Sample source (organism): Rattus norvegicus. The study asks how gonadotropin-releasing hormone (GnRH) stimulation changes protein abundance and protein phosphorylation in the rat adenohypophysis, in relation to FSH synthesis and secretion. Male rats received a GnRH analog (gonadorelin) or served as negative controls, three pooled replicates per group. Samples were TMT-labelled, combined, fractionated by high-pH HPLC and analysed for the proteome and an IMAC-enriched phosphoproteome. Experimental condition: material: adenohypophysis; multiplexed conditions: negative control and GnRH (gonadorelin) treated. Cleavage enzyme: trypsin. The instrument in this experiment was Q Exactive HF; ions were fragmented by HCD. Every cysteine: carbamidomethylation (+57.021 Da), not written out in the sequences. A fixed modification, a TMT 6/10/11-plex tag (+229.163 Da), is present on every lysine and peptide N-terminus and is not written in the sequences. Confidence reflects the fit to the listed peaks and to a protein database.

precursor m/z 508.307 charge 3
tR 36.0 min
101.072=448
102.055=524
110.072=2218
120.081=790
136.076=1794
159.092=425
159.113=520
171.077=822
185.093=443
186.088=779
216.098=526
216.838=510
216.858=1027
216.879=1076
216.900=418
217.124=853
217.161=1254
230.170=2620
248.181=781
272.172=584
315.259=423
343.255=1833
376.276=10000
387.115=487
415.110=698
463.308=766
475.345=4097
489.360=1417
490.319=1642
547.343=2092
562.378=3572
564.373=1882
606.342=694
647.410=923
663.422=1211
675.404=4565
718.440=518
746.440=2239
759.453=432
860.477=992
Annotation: 101.072 = imm. Q | 120.081 = imm. F | 186.088 = GQ internal | 216.098 = NT internal | 230.170 = intact tag | 315.259 = a1 | 343.255 = b1 | 376.276 = y1 | 475.345 = y2 | 490.319 = b2 | 547.343 = b3 | 562.378 = y3 | 647.410 = a4 | 663.422 = y4 | 675.404 = b4 | 746.440 = b5 | 759.453 = y5-H2O | 860.477 = b6
Candidate sequences:
#1 IFGQANTSVK	0.99
Elemental formula: C63[13C]8H117N15[15N]2O19 | Calculated monoisotopic mass: 1521.8921 Da | Share of listed intensity explained: 67% | Bond coverage: 9 of 9 | Protein match: Long-chain-fatty-acid--CoA ligase 1 (Acsl1, P18163) | Position in protein: 378-387 | Taxon: Rattus norvegicus | Neutral mass: 1521.899 Da | Order not fixed by the main ion series: none